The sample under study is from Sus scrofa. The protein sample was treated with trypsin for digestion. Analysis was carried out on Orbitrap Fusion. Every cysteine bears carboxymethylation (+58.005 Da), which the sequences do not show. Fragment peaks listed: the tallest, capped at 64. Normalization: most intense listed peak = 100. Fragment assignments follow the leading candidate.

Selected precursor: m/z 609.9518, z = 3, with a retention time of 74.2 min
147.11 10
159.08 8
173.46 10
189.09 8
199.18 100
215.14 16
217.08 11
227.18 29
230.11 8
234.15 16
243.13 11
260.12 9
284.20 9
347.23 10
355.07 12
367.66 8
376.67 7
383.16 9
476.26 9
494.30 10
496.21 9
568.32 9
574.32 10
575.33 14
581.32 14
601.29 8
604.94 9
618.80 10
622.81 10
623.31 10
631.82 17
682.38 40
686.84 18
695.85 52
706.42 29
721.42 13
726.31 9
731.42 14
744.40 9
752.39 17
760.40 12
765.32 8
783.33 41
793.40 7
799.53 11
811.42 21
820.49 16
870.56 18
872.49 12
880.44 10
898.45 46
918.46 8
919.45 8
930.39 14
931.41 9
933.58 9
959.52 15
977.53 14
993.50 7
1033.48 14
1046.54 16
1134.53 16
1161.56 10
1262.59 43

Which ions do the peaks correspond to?
147.11,y1+ +K
234.15,y2+ +S
347.23,y3+ +L
494.30,y4+ +F
682.38,y6+ +TS
811.42,y7+ +E
898.45,y8+ +S
496.21,b5+
726.31,b7+ +TE
783.33,b8+ +G
930.39,b9+ +F
880.44,y8-H2O+
765.32,b8-H2O+
383.16,b8-H2O++

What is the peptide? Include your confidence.
N(deam)GHSVTEGFSETSFLSK (0.95)

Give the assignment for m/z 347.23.
The peak at m/z 347.23 is the ion y3+, which here means the last 3 residues (LSK), charge 1+.

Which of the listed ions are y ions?
y1, y2, y3, y4, y6, y7 and y8.

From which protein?
SLA class II histocompatibility antigen, DQ haplotype D alpha chain (P15981), residues 150 to 166 (other genes whose proteins hold it: 9).

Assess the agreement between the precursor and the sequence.
Error in ppm: +0.7 (calculated m/z 609.9514).